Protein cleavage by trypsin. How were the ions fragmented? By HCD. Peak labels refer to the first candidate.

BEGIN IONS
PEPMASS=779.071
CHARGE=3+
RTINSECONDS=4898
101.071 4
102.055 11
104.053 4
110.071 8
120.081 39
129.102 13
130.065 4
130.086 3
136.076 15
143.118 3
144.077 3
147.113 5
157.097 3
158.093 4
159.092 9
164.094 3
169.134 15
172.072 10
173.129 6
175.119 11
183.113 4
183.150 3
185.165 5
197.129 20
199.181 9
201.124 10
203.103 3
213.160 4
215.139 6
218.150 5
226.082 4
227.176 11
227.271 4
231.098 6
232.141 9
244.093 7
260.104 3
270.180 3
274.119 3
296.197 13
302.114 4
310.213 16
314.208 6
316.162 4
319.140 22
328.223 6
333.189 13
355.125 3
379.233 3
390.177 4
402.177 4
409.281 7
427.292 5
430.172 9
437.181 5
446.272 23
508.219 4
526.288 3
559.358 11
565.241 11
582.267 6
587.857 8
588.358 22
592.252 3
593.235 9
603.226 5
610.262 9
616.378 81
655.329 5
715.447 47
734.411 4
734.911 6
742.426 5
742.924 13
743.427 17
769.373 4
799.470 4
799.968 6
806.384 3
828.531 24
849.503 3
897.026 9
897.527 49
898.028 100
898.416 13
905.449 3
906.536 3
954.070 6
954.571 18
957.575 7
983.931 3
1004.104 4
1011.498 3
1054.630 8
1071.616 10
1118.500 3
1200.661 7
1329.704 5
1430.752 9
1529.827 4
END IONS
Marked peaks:
175.119 y1 +R
232.141 y2 +G
333.189 y3 +T
446.272 y4 +I
559.358 y5 +I
616.378 y6 +G
715.447 y7 +V
828.531 y8 +L
957.575 y9 +E
1071.616 y10 +N
1200.661 y11 +E
1329.704 y12 +E
1430.752 y13 +T
1529.827 y14 +V
172.072 b2 +NG
319.140 b3 +F
390.177 b4 +A
610.262 b6 +GY
806.384 b8 +PV
905.449 b9 +V
158.093 y1-NH3
316.162 y3-NH3
302.114 b3-NH3
430.172 b5-NH3
592.252 b6-H2O
593.235 b6-NH3
144.077 a2
582.267 a6
129.102 VG-CO internal
157.097 VG internal
169.134 PV-CO internal
173.129 VT-CO internal
183.113 VT-H2O internal
185.165 LV-CO internal
197.129 PV internal
199.181 II-CO internal
201.124 VT internal
203.103 TE-CO internal
213.160 LV internal
215.139 IT internal
226.082 EN-H2O internal
227.176 II internal
231.098 TE internal
244.093 EN internal
270.180 LVG internal
296.197 PVV internal
310.213 IIT-H2O internal
328.223 IIT internal
526.288 PVVTE internal
655.329 PVVTEE internal
102.055 E immonium
120.081 F immonium
136.076 Y immonium
Match: NGFAGYPVVTEENELVGIITGR (prob. 0.99)
Formula: C104H163N27O34
Theoretical neutral mass: 2334.1856 Da
Intensity explained: 58%
Stretches of unproven order: N1-G2, G5-Y6, P7-V8